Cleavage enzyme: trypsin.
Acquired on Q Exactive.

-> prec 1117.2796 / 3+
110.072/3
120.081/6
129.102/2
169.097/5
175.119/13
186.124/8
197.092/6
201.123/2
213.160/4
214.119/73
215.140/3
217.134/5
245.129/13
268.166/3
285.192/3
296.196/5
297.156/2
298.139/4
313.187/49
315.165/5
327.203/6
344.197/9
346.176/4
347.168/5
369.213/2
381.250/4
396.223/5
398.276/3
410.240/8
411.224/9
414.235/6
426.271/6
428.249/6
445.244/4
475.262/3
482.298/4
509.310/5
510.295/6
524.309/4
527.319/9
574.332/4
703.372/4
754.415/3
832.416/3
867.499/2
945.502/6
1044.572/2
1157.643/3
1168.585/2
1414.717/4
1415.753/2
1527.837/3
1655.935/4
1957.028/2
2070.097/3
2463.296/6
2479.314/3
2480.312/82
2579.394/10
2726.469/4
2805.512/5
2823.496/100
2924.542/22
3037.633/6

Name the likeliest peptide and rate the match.
VNVLTPFVPAELIGEDKIEQLVLEEVKGDR
Match probability: 0.99

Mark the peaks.
immonium F 120.081; internal PA 169.097; y1 175.119; a2 186.124; b2-NH3 197.092; internal VL 213.160; b2 214.119; internal LT 215.140; internal PF-CO 217.134; internal PF 245.129; internal VPA 268.166; a3 285.192; internal PAE 298.139; b3 313.187; internal NVL 327.203; internal PFV 344.197; internal TPF 346.176; y3 347.168; a4 398.276; internal PAEL 411.224; internal EVKG 414.235; b4 426.271; internal NVLT 428.249; internal TPFV 445.244; y4 475.262; b5-H2O 509.310; b5-NH3 510.295; internal PAELI 524.309; b5 527.319; y5 574.332; y6 703.372; b7-NH3 754.415; y7 832.416; y8 945.502; y9 1044.572; y10 1157.643; y13 1527.837; y14 1655.935; y17 1957.028; y18 2070.097; y22-NH3 2463.296; y22 2480.312; y23 2579.394; y24 2726.469; y25-H2O 2805.512; y25 2823.496; y26 2924.542; y27 3037.633